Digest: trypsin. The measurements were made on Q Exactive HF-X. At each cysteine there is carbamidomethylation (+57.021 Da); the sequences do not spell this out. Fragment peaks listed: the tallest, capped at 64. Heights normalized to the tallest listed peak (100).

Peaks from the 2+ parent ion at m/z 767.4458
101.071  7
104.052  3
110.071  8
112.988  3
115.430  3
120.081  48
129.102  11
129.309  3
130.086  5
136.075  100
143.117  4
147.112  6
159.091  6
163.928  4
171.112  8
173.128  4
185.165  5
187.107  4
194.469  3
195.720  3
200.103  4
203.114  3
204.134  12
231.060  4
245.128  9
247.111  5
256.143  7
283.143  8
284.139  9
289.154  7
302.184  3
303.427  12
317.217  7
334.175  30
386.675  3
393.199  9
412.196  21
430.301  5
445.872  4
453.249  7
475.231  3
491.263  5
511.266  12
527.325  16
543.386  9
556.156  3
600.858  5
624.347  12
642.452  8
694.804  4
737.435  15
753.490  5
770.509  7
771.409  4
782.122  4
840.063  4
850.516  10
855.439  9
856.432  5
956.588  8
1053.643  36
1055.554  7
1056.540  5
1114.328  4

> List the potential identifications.
- LGYFPWQVLLLGK: almost certain

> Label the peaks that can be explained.
101.071 Imm-Q, 120.081 Imm-F, 129.102 y1-H2O, 130.086 y1-NH3, 136.075 Imm-Y, 143.117 a2, 147.112 y1, 159.091 Imm-W, 171.112 b2, 187.107 y2-NH3, 204.134 y2, 245.128 internal FP, 256.143 internal PW-CO, 284.139 internal PW, 317.217 y3, 334.175 b3, 412.196 internal PWQ, 430.301 y4, 511.266 internal PWQV, 527.325 y9++, 543.386 y5, 600.858 y10++, 624.347 internal PWQVL, 642.452 y6, 737.435 internal PWQVLL, 753.490 y7-NH3, 770.509 y7, 956.588 y8, 1053.643 y9

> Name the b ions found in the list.
b2 and b3.

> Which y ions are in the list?
y1, y2, y3, y4, y5, y6, y7, y8, y9 and y10.

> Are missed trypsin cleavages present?
No missed cleavages.

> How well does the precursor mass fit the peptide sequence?
The deviation from the calculated m/z of 767.4450 is +1.0 ppm.